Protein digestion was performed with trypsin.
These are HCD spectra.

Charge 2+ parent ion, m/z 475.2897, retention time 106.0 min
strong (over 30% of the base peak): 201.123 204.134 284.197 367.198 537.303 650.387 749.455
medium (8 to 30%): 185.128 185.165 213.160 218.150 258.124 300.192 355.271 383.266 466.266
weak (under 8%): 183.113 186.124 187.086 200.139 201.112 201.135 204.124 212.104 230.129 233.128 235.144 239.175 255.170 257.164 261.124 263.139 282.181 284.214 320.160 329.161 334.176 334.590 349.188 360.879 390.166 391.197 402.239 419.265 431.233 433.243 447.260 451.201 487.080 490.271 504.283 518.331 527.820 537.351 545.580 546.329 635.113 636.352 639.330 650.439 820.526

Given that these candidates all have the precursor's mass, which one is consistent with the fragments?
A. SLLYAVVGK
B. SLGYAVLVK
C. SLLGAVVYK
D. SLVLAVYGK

D

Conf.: 0.99
Peaks accounted for:
- b2, 201.123
- y3, 367.198
- y6, 650.387
- y5, 537.303
- y7, 749.455
- y2, 204.134
- internal-VLA, 284.197
- y4, 466.266
- internal-LV-CO, 185.165
- internal-LV, 213.160
- b3, 300.192
- internal-LA, 185.128
- internal-VLAV, 383.266
- y2-H2O, 186.124
- internal-LAVY, 447.260
- internal-VY-CO, 235.144
- internal-AVY, 334.176
- internal-AVYG, 391.197
- y3-H2O, 349.188
- internal-VY, 263.139
- internal-VYG, 320.160
- b3-H2O, 282.181
- b2-H2O, 183.113